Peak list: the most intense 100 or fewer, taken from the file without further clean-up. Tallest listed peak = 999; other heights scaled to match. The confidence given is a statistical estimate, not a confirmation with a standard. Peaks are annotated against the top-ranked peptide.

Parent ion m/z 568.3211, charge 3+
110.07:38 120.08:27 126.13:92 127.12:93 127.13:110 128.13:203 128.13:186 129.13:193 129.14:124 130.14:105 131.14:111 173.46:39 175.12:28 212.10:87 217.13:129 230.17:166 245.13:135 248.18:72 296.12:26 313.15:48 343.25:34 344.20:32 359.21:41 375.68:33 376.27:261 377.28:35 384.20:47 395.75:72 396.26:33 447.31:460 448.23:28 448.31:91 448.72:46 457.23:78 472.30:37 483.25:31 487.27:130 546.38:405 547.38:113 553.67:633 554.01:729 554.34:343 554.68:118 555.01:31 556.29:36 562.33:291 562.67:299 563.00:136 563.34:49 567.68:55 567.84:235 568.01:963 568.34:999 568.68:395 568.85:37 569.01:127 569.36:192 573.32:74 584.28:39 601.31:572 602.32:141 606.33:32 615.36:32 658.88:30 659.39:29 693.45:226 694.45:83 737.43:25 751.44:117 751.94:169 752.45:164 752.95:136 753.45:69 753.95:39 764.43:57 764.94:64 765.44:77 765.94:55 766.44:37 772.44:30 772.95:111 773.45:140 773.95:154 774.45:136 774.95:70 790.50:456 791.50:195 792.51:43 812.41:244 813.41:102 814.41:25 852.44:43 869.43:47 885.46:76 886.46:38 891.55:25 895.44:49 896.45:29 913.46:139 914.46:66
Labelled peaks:
376.27 → y1
447.31 → y2
546.38 → y3
693.45 → y4
790.50 → y5
395.75 → y5++
891.55 → y6
359.21 → b1
487.27 → b2
601.31 → b3
812.41 → b5
913.46 → b6
584.28 → b3-NH3
895.44 → b6-H2O
573.32 → a3
885.46 → a6
212.10 → internal NP
217.13 → internal PF-CO
245.13 → internal PF
313.15 → internal PNT
344.20 → internal PFV
120.08 → F immonium
230.17 → intact tag
126.13 → reporter
127.12 → reporter
127.13 → reporter
128.13 → reporter
128.13 → reporter
129.13 → reporter
129.14 → reporter
130.14 → reporter
131.14 → reporter
377.28 → y1 isotope
396.26 → y5++ isotope
448.31 → y2 isotope
547.38 → y3 isotope
602.32 → b3 isotope
694.45 → y4 isotope
791.50 → y5 isotope
792.51 → y5 2nd isotope
813.41 → b5 isotope
814.41 → b5 2nd isotope
886.46 → a6 isotope
896.45 → b6-H2O isotope
914.46 → b6 isotope
Proposed peptide: (tmt)-EQNPNTPFVAK(tmt), secure
PTMs: a TMT 6/10/11-plex tag on the N-terminus and a TMT 6/10/11-plex tag on K11
Monoisotopic mass: 1701.9456 Da
Error: -2.4 ppm
Backbone bonds with an ion: 9 of 10
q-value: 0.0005
From protein: Endoplasmic oxidoreductin-1 (CTHT_0058530, G0SCV7)
Residues: 264-274
Taxon: Chaetomium thermophilum

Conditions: Source species: Thermochaetoides thermophila. Experimental condition: strain: CGMCC 3.17990; material: mycelium; medium: CCM medium; time: 3 days growth; temperature: 30, 50 and 55 °C mixed in one TMT set; fraction: 2. Proteins were cut into peptides with trypsin. Setup: Q Exactive Plus, HCD.